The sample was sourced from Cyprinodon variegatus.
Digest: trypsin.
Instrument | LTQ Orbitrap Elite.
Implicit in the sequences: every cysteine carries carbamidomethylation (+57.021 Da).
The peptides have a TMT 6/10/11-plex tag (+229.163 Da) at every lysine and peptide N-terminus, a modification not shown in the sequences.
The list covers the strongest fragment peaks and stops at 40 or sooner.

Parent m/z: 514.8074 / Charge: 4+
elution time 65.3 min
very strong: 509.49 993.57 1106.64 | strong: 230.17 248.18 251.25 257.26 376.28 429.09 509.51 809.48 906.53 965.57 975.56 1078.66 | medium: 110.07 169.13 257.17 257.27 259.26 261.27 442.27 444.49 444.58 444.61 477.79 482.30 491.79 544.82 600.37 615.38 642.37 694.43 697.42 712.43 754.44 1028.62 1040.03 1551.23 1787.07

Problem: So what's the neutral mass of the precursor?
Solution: Neutral mass = 4 × (m/z − 1.00728) = 2055.200 Da.

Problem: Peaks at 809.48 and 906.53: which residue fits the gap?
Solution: It works out to 97.05, which fits proline (P) (residue mass 97.05).

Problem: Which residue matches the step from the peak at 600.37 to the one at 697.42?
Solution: Between the peaks lies a gap of 97.05, matching proline (P), for which the residue mass is 97.05.

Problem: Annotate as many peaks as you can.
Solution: 376.28 y1 +K, 257.17 y2²⁺ +H, 600.37 y3 +S, 697.42 y4 +P, 754.44 y5 +G, 615.38 b3 +RTQ, 712.43 b4 +P, 809.48 b5 +P, 906.53 b6 +P, 993.57 b7 +S, 1106.64 b8 +L, 975.56 b7-H2O, 544.82 b8-H2O²⁺, 965.57 a7, 1078.66 a8, 110.07 imm. H, 230.17 whole tag

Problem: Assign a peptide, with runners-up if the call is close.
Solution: RTQPPPSLPVGPSHK 0.99

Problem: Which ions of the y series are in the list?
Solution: y1, y2, y3, y4 and y5.

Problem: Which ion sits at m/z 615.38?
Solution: At m/z 615.38: b3, corresponding to the first 3 residues (RTQ), charge 1+.

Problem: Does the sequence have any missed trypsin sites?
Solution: The peptide has 1, after R1.

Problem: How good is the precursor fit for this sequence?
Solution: Theoretical m/z = 514.8071, thus error = +0.5 ppm.